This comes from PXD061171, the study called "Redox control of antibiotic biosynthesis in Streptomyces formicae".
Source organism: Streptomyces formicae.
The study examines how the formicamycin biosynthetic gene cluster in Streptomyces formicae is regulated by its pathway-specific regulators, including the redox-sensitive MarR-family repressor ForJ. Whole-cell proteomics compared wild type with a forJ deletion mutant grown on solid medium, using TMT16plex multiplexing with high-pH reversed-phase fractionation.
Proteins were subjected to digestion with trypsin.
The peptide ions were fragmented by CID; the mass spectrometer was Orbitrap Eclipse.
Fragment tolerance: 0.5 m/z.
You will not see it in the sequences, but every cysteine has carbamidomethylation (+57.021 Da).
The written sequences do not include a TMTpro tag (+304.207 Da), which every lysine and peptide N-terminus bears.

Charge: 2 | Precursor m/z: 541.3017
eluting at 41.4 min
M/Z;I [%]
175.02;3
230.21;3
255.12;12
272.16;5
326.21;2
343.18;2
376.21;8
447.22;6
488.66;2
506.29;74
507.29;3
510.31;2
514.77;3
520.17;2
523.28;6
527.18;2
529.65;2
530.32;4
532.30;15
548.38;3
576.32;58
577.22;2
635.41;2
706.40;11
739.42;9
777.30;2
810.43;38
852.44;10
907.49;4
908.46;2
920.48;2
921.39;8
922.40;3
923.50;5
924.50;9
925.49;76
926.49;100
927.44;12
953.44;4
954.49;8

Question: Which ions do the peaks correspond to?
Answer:
175.02  y1
255.12  y2-NH3
272.16  y2
326.21  y3-NH3
343.18  y3
376.21  b1
447.22  b2
506.29  y4
507.29  y4 iso1
532.30  precursor-H2O²⁺
548.38  a3
576.32  b3
577.22  b3 iso1
635.41  y5
706.40  y6
739.42  b4
810.43  b5
907.49  b6
908.46  b6 iso1

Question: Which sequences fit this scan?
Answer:
* AAEYAPR (0.99)

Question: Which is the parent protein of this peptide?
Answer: Alpha-N-acetylglucosaminidase (KY5_2214, A0A291Q6K1), residues 525 to 531.

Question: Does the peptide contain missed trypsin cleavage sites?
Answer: The peptide contains none.

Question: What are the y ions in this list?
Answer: y1, y2, y3, y4, y5 and y6.

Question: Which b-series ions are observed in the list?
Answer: b1, b2, b3, b4, b5 and b6.